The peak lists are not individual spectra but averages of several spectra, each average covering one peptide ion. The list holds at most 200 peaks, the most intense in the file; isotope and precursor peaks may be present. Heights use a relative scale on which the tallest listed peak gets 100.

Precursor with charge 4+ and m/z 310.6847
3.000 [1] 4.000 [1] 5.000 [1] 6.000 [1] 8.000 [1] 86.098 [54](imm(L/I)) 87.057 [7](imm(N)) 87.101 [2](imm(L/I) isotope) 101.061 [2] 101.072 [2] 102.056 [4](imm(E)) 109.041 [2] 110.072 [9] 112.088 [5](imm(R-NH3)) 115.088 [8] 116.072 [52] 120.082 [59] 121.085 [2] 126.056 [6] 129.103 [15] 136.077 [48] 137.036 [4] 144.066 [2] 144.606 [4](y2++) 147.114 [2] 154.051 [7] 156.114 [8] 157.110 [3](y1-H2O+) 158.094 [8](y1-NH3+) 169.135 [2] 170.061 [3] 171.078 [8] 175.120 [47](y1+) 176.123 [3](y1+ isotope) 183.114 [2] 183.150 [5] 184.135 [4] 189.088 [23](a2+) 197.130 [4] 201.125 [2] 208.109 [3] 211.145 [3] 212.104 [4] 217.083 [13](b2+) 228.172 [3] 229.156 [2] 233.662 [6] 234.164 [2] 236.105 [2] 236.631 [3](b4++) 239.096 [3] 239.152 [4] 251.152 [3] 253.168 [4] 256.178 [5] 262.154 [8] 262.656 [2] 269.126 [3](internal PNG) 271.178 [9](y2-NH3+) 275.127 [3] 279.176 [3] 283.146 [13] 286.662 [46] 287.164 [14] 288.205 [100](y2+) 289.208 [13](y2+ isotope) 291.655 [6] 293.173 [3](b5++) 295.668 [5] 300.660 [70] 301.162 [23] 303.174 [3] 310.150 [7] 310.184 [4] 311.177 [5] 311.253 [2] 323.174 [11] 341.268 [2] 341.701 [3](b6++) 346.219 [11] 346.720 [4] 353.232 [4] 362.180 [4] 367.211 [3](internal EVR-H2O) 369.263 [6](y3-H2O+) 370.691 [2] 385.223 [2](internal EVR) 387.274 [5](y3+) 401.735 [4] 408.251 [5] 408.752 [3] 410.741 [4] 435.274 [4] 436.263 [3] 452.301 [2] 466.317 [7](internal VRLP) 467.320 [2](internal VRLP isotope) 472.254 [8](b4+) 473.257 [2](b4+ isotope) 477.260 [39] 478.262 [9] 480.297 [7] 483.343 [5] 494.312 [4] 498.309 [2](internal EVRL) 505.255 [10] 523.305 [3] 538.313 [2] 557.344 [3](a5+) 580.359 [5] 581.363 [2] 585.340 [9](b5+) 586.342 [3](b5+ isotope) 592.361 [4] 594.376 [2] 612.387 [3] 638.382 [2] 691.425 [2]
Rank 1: SEVRLPNGVLR
Match confidence: 99%
Mods: none; Formula: C53H94N18O16; Intensity explained: 35%; Bonds covered: 7 of 10; Protein's organism: Escherichia coli

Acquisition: Organism of origin: Escherichia coli. For these spectra the fragmentation method was HCD.